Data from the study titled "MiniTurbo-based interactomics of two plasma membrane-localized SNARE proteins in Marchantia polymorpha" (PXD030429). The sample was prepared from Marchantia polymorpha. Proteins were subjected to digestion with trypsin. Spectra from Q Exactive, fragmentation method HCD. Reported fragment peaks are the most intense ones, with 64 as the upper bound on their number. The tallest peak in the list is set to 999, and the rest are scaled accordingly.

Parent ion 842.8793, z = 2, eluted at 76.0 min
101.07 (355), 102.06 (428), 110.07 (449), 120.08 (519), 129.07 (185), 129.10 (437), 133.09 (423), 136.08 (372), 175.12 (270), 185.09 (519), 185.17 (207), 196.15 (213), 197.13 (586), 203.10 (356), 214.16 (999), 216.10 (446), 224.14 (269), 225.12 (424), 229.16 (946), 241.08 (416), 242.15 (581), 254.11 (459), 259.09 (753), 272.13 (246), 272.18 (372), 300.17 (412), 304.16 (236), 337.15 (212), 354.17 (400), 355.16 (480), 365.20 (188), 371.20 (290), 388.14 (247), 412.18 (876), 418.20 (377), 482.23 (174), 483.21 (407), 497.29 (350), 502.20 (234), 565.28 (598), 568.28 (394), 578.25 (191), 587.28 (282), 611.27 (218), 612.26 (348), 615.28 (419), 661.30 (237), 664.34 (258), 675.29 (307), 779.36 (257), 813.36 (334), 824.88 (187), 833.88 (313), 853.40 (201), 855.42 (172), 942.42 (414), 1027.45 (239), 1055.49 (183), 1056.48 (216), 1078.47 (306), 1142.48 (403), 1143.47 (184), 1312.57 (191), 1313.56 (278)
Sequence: (ac)-AASTGLDTM(ox)DVFNER
Reliability: confident, 99%
Other possibilities: none close
Molecular formula: C69H109N19O28S | Matched intensity: 31% | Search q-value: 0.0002 | Order not fixed by the main ion series: A1-A2, G5-L6, T8-M9
Peak annotations: 102.06 is imm. E, 120.08 is imm. F, 175.12 is y1, 185.09 is b2, 254.11 is b3-H2O, 272.13 is b3, 304.16 is y2, 355.16 is b4-H2O, 412.18 is b5-H2O, 418.20 is y3, 565.28 is y4, 664.34 is y5, 779.36 is y6, 833.88 is precursor-H2O(2+), 1027.45 is y8, 1056.48 is b11-CH4SO, 1142.48 is y9, 1312.57 is y11, 1313.56 is y11 iso1